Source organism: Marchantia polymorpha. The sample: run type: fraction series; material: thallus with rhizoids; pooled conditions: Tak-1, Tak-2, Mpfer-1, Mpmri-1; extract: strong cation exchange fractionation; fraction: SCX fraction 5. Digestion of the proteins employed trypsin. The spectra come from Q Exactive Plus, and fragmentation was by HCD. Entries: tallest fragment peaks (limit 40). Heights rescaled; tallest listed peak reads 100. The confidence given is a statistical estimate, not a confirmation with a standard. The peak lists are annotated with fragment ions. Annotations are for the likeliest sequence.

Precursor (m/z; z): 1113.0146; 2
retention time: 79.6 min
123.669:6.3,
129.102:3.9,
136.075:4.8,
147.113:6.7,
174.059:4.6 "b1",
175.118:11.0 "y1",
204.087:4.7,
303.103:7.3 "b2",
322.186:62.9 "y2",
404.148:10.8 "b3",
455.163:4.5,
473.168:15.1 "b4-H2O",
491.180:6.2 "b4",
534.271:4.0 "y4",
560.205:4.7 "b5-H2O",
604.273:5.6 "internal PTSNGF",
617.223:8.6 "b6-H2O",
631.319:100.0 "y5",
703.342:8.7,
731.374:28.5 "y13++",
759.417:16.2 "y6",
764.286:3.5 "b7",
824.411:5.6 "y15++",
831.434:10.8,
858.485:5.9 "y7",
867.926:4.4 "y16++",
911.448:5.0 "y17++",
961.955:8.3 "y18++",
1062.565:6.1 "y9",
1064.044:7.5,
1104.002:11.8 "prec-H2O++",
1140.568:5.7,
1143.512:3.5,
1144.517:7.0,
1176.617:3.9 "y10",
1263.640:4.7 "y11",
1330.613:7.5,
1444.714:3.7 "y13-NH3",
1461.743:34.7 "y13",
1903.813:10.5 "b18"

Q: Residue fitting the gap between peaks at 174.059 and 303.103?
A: The difference is 129.044, which corresponds to glutamate (E), residue mass 129.043.

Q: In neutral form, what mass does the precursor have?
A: 2224.015 Da, found by subtracting 1.00728 from the m/z and multiplying the difference by 2.

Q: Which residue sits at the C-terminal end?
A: It is arginine (R).

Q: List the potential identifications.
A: [Acetyl]-METSSGEPTSNGFVKPPDFR
Reliability: high, 99%
Other contenders: n/a

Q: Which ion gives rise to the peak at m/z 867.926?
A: m/z 867.926 represents y16++, namely the last 16 residues (SGEPTSNGFVKPPDFR), charge 2+.

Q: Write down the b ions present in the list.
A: b1, b2, b3, b4, b7 and b18.

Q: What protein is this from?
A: Probable cytosolic iron-sulfur protein assembly protein CIAO1 homolog (Mp_1g19480, A0AAF6ARW9), residues 1 to 20; it is shared, with other genes numbering 1.